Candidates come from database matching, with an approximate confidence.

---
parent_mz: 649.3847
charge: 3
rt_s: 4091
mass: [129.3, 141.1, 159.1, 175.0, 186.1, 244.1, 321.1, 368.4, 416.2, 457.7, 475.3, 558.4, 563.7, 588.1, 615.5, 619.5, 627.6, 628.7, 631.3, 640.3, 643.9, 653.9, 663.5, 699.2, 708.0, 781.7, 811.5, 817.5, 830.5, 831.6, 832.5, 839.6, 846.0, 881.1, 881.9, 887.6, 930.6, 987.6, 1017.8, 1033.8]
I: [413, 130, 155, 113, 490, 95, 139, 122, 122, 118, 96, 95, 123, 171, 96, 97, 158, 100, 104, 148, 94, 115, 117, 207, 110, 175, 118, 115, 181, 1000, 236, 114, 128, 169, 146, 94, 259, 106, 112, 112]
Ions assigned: {"b(2)^2": 129.3, "Imm-W": 159.1, "b(1)": 186.1, "b(9)^2 or b(14)^3": 558.4, "b(5)": 631.3, "y(5)": 663.5, "b(12)^2": 699.2, "y(12)^2": 708.0, "y(13)^2": 781.7, "b(6)": 817.5, "y(7)": 831.6, "y(7)+i": 832.5, "y(15)^2": 881.1, "b(7)": 930.6, "b(8)": 987.6}
Proposed peptides:
1. [Carbamidomethyl]-KAQFVWLGKPAIYLVR (confidence 80%)
Observed mass: 1945.132 Da

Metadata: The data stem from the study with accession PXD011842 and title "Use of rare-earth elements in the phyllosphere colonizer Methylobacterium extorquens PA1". Taxon: Methylorubrum extorquens PA1. Recorded for this sample: strain: PA1; material: bacterial cells. Digestion protease: trypsin. Data were collected with HCD fragmentation on Orbitrap Fusion. Low-resolution MS/MS; allow 0.5 m/z on fragment masses.